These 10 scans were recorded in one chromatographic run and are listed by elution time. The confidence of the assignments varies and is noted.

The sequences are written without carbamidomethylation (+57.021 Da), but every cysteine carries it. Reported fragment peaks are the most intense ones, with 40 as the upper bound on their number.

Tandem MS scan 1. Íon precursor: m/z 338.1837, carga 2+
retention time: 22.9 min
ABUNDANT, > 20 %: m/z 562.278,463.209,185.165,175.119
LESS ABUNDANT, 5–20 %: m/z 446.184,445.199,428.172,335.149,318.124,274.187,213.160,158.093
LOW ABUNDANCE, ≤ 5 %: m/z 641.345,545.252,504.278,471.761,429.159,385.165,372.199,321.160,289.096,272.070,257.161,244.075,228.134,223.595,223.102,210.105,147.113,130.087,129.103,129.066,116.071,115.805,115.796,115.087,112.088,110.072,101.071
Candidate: unknown
Neutral mass: 674.353 Da

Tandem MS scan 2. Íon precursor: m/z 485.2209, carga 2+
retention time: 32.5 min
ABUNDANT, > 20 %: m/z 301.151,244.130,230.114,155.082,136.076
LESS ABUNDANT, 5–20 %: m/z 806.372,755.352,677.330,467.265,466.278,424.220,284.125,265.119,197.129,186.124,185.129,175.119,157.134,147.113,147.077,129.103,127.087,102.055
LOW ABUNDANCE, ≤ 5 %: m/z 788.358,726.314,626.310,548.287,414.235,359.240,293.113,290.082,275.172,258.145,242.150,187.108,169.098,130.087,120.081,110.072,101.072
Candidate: YEECIQK, probability 0.90
PTMs: only the fixed ones
Error: -0.1 ppm
Explained intensity: 28%
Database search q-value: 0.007
Neutral mass: 968.427 Da
Annotated peaks:
101.07  Q immonium
102.06  E immonium
129.10  y1-H2O
130.09  y1-NH3
136.08  Y immonium
147.11  y1
258.15  y2-NH3
265.12  a2
275.17  y2
293.11  b2
548.29  y4
677.33  y5
788.36  y6-H2O
806.37  y6

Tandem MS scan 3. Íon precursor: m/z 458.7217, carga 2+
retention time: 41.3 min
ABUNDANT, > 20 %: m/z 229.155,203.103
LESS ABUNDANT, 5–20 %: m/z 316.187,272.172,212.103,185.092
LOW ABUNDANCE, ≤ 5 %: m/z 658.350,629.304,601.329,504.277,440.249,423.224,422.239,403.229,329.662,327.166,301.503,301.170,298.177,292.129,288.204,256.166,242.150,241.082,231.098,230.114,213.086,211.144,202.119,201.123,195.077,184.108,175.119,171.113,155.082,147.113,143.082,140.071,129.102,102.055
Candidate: EEGPTDLR, probability 0.90
PTMs: none
Error: -1.0 ppm
Explained intensity: 9%
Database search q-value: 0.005
Neutral mass: 915.429 Da
Annotated peaks:
102.06  a1
175.12  y1
231.10  a2
241.08  b2-H2O
288.20  y2
301.17  y5^2+
403.23  y3
504.28  y4
601.33  y5
658.35  y6

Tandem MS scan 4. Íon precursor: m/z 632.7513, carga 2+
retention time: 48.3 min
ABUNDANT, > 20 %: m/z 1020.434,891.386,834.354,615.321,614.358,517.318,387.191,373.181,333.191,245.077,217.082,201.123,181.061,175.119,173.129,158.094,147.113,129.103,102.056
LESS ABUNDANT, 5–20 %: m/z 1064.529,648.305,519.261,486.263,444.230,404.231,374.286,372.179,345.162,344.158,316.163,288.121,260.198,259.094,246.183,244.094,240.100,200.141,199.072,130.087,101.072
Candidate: DEEGGEEDAWK, probability 0.99
PTMs: none
Error: -0.9 ppm
Explained intensity: 49%
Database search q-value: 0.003
Neutral mass: 1263.488 Da
Annotated peaks:
102.06  E immonium
129.10  y1-H2O
130.09  y1-NH3
147.11  y1
217.08  a2
244.09  int. EGG
245.08  b2
259.09  int. EE
316.16  y2-NH3
333.19  y2
404.23  y3
519.26  y4
648.31  y5
834.35  y7
891.39  y8
1020.43  y9

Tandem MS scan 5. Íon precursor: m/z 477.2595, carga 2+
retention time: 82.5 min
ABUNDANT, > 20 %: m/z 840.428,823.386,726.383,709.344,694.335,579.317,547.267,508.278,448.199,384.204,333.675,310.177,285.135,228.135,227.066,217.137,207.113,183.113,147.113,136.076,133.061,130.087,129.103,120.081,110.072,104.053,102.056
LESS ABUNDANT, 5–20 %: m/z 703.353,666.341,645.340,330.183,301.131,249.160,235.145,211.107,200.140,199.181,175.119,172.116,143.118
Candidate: INFAPTYK, probability 0.98
PTMs: none
Error: +2.8 ppm
Explained intensity: 45%
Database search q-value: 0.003
Neutral mass: 952.504 Da
Annotated peaks:
120.08  F immonium
129.10  y1-H2O
130.09  y1-NH3
136.08  Y immonium
147.11  y1
200.14  a2
211.11  b2-NH3
228.14  b2
310.18  y2
508.28  y4
579.32  y5
726.38  y6
840.43  y7

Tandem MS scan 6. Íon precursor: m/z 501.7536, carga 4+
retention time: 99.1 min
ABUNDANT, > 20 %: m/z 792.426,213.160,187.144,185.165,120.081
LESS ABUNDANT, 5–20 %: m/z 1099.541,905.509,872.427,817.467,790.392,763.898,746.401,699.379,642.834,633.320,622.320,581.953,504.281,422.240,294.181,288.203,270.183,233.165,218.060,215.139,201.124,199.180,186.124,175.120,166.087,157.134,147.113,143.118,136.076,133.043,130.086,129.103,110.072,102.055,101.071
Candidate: no reliable match
Neutral mass: 2002.985 Da

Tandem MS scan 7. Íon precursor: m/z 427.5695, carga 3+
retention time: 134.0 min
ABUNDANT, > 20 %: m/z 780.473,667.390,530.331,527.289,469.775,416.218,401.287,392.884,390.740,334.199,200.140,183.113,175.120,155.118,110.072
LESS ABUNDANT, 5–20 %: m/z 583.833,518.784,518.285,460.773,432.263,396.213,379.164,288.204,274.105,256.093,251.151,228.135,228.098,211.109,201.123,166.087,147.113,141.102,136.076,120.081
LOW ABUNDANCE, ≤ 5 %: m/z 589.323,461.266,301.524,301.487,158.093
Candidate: no peptide assigned
Neutral mass: 1279.687 Da

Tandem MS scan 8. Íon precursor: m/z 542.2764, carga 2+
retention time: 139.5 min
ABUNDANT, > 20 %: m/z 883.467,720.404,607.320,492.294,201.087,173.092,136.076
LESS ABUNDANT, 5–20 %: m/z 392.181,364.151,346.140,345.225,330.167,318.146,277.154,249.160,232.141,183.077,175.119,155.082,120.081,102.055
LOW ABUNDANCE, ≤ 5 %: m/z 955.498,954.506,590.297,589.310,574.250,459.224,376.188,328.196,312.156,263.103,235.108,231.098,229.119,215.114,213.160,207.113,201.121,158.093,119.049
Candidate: EAYLDFLGR, probability 0.99
PTMs: none
Error: -1.3 ppm
Explained intensity: 93%
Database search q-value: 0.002
Neutral mass: 1082.538 Da
Annotated peaks:
102.06  a1
120.08  F immonium
136.08  Y immonium
158.09  y1-NH3
173.09  a2
175.12  y1
183.08  b2-H2O
201.09  b2
207.11  int. AY-CO
215.11  y2-NH3
229.12  int. LD
232.14  y2
235.11  int. AY
249.16  int. YL-CO
263.10  int. DF
277.15  int. YL
328.20  y3-NH3
345.23  y3
346.14  b3-H2O
364.15  b3
376.19  int. LDF
392.18  int. YLD
459.22  b4-H2O
492.29  y4
574.25  b5-H2O
589.31  y5-H2O
590.30  y5-NH3
607.32  y5
720.40  y6
883.47  y7
954.51  y8

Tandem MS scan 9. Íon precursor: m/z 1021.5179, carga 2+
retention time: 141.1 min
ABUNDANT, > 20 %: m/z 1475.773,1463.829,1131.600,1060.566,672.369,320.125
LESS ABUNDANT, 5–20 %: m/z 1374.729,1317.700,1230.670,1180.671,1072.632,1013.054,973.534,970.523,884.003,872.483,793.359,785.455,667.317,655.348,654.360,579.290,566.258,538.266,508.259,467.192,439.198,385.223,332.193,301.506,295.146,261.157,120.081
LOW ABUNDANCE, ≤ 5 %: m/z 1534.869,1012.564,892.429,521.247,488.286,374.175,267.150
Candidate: no reliable match
Neutral mass: 2041.021 Da

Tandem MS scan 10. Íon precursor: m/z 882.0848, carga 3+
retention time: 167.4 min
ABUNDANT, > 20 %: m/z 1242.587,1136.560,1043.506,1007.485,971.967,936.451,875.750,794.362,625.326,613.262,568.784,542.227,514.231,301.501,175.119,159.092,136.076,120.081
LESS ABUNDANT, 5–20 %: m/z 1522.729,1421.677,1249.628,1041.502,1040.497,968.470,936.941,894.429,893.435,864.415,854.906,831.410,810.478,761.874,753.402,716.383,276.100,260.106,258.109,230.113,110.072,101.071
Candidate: unidentified
Neutral mass: 2643.233 Da

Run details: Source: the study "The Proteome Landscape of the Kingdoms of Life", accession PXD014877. A survey of the proteomes of about 100 taxonomically diverse organisms from all kingdoms of life (bacteria, archaea, protists, fungi, plants, animals), measured with one standardized workflow using a microstructured chromatography column. Eukaryotic digests were split into 8 high-pH reversed-phase fractions, while prokaryotes were measured as single runs. The data are used to compare proteome composition across species and to train peptide property prediction. Automated in-StageTip (PreOmics iST) lysis, reduction and alkylation at 95 °C, trypsin/LysC digestion; eukaryotic peptides fractionated into 8 high-pH reversed-phase fractions; nanoLC on uPAC micropillar columns, label-free DDA on Q Exactive HF-X. The sample: organism: Gallus gallus; fraction: high-pH fraction 7. The proteins had been digested by trypsin. Fragmentation was done with HCD.